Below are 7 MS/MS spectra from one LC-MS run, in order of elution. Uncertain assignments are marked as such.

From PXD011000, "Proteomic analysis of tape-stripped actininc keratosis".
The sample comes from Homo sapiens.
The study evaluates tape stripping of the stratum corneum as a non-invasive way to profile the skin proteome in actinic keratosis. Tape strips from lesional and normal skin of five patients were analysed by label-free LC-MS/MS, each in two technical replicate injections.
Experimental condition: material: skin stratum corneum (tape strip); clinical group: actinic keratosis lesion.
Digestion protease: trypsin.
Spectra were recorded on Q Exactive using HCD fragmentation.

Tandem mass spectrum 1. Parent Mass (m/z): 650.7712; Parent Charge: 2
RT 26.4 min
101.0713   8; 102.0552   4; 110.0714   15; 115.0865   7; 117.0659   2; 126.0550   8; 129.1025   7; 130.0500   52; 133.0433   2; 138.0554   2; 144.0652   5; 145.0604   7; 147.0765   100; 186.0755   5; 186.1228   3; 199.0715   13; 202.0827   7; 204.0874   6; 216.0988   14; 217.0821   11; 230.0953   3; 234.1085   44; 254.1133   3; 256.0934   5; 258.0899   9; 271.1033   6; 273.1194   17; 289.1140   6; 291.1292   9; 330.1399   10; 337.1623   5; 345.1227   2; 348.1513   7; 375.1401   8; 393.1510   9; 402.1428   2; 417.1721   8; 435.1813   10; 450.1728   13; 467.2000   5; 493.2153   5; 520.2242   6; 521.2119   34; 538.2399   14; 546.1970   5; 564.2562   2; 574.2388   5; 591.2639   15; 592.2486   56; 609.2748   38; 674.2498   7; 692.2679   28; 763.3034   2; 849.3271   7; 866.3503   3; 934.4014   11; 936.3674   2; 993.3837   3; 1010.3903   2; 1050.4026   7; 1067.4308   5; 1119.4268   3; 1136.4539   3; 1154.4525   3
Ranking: {"QSH[+57.0215]GAAPC[+57.0215]SGGSQ": "fair"}
Annotation: [(101.0713, "a1"), (110.0714, "immonium H"), (117.0659, "int(SG-CO)"), (130.0500, "y1-NH3"), (133.0433, "immonium C(cam)"), (145.0604, "int(SG)"), (147.0765, "y1"), (199.0715, "b2-NH3"), (202.0827, "int(SGG)"), (216.0988, "b2"), (217.0821, "y2-NH3"), (230.0953, "int(PC[+57.0215]-CO)"), (234.1085, "y2"), (258.0899, "int(PC[+57.0215])"), (273.1194, "y3-H2O"), (289.1140, "int(SGGS)"), (291.1292, "y3"), (330.1399, "y4-H2O"), (345.1227, "int(PC[+57.0215]S)"), (348.1513, "y4"), (393.1510, "b3-NH3"), (402.1428, "int(PC[+57.0215]SG)"), (417.1721, "y5-H2O"), (435.1813, "y5"), (450.1728, "b4-NH3"), (467.2000, "b4"), (520.2242, "b5-H2O"), (521.2119, "b5-NH3"), (538.2399, "b5"), (546.1970, "int(PC[+57.0215]SGGS)"), (591.2639, "b6-H2O"), (592.2486, "b6-NH3"), (609.2748, "b6"), (674.2498, "y7-H2O"), (692.2679, "y7"), (763.3034, "y8"), (849.3271, "b8-NH3"), (866.3503, "b8"), (936.3674, "b9-NH3"), (993.3837, "b10-NH3"), (1050.4026, "b11-NH3"), (1067.4308, "b11"), (1136.4539, "b12-H2O"), (1154.4525, "b12")]

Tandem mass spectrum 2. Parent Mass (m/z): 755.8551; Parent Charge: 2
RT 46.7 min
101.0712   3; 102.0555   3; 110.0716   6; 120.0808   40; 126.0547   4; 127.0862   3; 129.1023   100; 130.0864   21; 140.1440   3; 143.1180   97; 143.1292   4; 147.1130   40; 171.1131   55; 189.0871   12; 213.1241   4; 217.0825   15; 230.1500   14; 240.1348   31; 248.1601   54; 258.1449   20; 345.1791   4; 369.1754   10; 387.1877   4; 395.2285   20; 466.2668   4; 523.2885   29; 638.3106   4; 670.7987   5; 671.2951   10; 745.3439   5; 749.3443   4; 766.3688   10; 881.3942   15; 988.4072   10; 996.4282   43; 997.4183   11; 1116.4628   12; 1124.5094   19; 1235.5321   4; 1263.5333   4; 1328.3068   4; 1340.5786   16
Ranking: {"AVSEKDDQDGAFTK": "firm"}
Modifications: none; Formula: C63H99N17O26; Intensity explained: 94%; From protein: Bleomycin hydrolase (BLMH, Q13867)
Annotation: [(101.0712, "immonium Q"), (102.0555, "immonium E"), (120.0808, "immonium F"), (129.1023, "y1-H2O"), (130.0864, "y1-NH3"), (143.1180, "a2"), (147.1130, "y1"), (171.1131, "b2"), (189.0871, "int(SE-CO)"), (217.0825, "int(SE)"), (230.1500, "a3"), (240.1348, "b3-H2O"), (248.1601, "y2"), (258.1449, "b3"), (345.1791, "int(SEK)"), (369.1754, "b4-H2O"), (387.1877, "b4"), (395.2285, "y3"), (466.2668, "y4"), (523.2885, "y5"), (638.3106, "y6"), (670.7987, "y12++"), (745.3439, "b7"), (749.3443, "y7-NH3"), (766.3688, "y7"), (881.3942, "y8"), (988.4072, "b9"), (996.4282, "y9"), (1116.4628, "b11"), (1124.5094, "y10"), (1235.5321, "y11-H2O"), (1263.5333, "b12"), (1340.5786, "y12")]

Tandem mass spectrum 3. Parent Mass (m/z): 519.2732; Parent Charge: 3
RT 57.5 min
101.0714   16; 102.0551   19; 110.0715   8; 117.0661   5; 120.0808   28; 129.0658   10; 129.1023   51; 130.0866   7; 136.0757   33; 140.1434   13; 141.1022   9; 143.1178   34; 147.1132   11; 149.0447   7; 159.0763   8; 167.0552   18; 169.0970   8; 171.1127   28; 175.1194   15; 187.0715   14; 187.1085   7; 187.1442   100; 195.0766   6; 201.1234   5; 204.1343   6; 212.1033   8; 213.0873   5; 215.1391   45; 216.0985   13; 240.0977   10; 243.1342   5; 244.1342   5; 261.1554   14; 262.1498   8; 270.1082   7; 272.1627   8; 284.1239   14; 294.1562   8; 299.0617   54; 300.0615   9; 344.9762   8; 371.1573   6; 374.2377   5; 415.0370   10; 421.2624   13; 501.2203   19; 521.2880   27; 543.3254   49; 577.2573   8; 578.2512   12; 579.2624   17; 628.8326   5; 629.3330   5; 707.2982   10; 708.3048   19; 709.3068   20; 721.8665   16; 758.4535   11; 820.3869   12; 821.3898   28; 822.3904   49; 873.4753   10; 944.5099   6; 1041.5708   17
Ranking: {"LGETNPADSKPGTIR": "firm"}
Modifications: none; Formula: C65H110N20O24; Intensity explained: 25%
Annotation: [(102.0551, "immonium E"), (143.1178, "a2"), (171.1127, "b2"), (175.1194, "y1"), (272.1627, "y5++"), (284.1239, "int(PAD)"), (371.1573, "int(PADS)"), (521.2880, "y10++"), (543.3254, "y5"), (628.8326, "y12++"), (629.3330, "y12++ 13C"), (721.8665, "y14++"), (758.4535, "y7"), (873.4753, "y8"), (944.5099, "y9"), (1041.5708, "y10")]

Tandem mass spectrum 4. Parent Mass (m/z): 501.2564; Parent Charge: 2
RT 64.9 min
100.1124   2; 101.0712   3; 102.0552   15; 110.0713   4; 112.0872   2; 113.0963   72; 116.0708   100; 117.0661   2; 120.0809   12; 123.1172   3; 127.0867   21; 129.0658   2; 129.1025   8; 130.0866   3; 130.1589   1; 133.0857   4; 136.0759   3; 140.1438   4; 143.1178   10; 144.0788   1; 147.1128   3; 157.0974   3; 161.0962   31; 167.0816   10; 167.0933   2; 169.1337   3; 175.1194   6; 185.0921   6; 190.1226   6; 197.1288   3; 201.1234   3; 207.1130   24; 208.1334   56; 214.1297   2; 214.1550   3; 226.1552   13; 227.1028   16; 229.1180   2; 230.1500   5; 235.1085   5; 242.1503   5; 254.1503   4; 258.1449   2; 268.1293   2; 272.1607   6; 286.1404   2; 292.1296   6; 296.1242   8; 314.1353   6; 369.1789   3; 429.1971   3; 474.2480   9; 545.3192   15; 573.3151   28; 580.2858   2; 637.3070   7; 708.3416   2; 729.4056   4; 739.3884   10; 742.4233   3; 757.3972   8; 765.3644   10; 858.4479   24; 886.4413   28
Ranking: {"[+57.0215]-RPYVPSEP": "good"}
Modifications: carbamidomethylation on the N-terminus; Formula: C45H68N12O14; Intensity explained: 41%; From protein: C-type lectin domain family 4 member K (CD207, Q9UJ71)
Annotation: [(102.0552, "immonium E"), (112.0872, "immonium R-NH3"), (116.0708, "y1"), (136.0759, "immonium Y"), (214.1297, "b1"), (227.1028, "y2-H2O"), (314.1353, "y3-H2O"), (429.1971, "y4"), (474.2480, "b3"), (545.3192, "a4"), (573.3151, "b4"), (729.4056, "a6"), (739.3884, "b6-H2O"), (757.3972, "b6"), (858.4479, "a7"), (886.4413, "b7")]

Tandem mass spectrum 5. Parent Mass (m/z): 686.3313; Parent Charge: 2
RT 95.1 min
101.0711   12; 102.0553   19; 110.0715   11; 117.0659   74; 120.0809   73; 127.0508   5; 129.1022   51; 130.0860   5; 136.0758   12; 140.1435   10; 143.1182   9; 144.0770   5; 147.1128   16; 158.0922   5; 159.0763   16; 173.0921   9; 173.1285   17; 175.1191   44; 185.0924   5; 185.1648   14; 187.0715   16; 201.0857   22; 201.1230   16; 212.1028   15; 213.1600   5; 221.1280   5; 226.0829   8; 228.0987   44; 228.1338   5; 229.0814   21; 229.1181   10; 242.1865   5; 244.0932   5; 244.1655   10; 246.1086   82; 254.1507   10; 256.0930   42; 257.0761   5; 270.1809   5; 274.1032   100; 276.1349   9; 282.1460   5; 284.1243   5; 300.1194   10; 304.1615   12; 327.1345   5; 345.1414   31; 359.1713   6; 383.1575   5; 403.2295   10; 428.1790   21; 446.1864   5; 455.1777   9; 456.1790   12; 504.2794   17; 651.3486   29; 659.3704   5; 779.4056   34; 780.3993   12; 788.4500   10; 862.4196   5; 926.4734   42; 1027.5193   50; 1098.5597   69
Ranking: {"[+57.0215]-SEATFQFTVER": "tentative", "SE[+57.0215]ATFQFTVER": "speculative"}
The peaks do not settle the modification site.
Annotation (top candidate): [(101.0711, "immonium Q"), (102.0553, "immonium E"), (117.0659, "a1"), (120.0809, "immonium F"), (158.0922, "y1-NH3"), (173.0921, "int(AT)"), (173.1285, "int(TV-CO)"), (175.1191, "y1"), (201.0857, "int(EA)"), (201.1230, "int(TV)"), (229.1181, "int(VE)"), (246.1086, "a2"), (256.0930, "b2-H2O"), (274.1032, "b2"), (276.1349, "int(FQ)"), (304.1615, "y2"), (327.1345, "b3-H2O"), (345.1414, "b3"), (403.2295, "y3"), (428.1790, "b4-H2O"), (446.1864, "b4"), (504.2794, "y4"), (651.3486, "y5"), (779.4056, "y6"), (926.4734, "y7"), (1027.5193, "y8"), (1098.5597, "y9")]

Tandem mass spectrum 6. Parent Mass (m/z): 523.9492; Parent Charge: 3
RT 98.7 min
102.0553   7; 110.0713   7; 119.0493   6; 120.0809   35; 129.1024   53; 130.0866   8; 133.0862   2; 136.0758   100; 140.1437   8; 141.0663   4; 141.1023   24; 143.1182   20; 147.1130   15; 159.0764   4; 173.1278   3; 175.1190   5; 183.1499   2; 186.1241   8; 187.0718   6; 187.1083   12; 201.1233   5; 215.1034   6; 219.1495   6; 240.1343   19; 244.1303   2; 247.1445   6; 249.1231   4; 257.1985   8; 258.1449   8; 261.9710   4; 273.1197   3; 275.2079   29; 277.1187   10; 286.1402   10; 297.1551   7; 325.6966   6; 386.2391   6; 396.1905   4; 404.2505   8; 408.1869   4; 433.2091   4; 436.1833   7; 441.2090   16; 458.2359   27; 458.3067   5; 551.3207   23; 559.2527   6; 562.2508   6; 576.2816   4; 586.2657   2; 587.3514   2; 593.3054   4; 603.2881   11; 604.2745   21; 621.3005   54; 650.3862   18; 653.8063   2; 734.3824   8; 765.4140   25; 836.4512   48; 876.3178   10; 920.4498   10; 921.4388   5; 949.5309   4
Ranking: {"[+57.0215]-KGTNYLADVFEKK": "fair"}
Annotation: [(102.0553, "immonium E"), (120.0809, "immonium F"), (129.1024, "y1-H2O"), (130.0866, "y1-NH3"), (136.0758, "immonium Y"), (141.0663, "int(GT-H2O)"), (147.1130, "y1"), (159.0764, "int(GT)"), (186.1241, "b1"), (187.0718, "int(AD)"), (187.1083, "int(DV-CO)"), (215.1034, "int(DV)"), (219.1495, "int(VF-CO)"), (240.1343, "int(EK-H2O)"), (247.1445, "int(VF)"), (249.1231, "int(FE-CO)"), (257.1985, "y2-H2O"), (258.1449, "int(EK)"), (273.1197, "int(GTN)"), (275.2079, "y2"), (277.1187, "int(FE)"), (286.1402, "int(ADV)"), (325.6966, "y5++"), (386.2391, "y3-H2O"), (404.2505, "y3"), (433.2091, "int(ADVF)"), (436.1833, "int(GTNY)"), (441.2090, "b4-NH3"), (458.2359, "b4"), (551.3207, "y4"), (593.3054, "a5"), (603.2881, "b5-H2O"), (604.2745, "b5-NH3"), (621.3005, "b5"), (650.3862, "y5"), (734.3824, "b6"), (765.4140, "y6"), (836.4512, "y7"), (920.4498, "b8"), (949.5309, "y8")]

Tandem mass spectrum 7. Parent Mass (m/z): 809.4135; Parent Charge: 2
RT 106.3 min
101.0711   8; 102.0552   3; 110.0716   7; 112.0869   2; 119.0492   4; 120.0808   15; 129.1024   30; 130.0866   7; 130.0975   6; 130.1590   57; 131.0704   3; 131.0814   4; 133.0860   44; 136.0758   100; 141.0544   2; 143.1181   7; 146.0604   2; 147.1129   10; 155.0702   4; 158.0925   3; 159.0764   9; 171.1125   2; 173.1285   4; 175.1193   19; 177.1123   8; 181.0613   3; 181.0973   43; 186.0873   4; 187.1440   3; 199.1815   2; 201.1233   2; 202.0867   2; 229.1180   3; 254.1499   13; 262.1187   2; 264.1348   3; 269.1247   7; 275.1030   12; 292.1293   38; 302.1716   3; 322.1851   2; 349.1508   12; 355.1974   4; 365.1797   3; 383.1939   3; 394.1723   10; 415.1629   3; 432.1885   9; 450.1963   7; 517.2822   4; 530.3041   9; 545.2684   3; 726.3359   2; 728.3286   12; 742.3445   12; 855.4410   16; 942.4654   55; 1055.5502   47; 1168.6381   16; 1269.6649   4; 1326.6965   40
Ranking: {"YQGTILSID[-18.0106]DNLQR": "tentative", "YQGTILSIDD[-18.0106]NLQR": "tentative"}
The peaks do not settle the modification site.
From protein: Desmoglein-1 (DSG1, Q02413)
Annotation (top candidate): [(101.0711, "immonium Q"), (112.0869, "immonium R-NH3"), (131.0814, "int(GT-CO)"), (136.0758, "immonium Y"), (158.0925, "y1-NH3"), (159.0764, "int(GT)"), (173.1285, "int(LS-CO)"), (175.1193, "y1"), (186.0873, "int(QG)"), (201.1233, "int(LS)"), (264.1348, "a2"), (275.1030, "b2-NH3"), (292.1293, "b2"), (349.1508, "b3"), (432.1885, "b4-H2O"), (450.1963, "b4"), (530.3041, "y4"), (545.2684, "b5-H2O"), (742.3445, "y6"), (855.4410, "y7"), (942.4654, "y8"), (1055.5502, "y9"), (1168.6381, "y10"), (1269.6649, "y11"), (1326.6965, "y12")]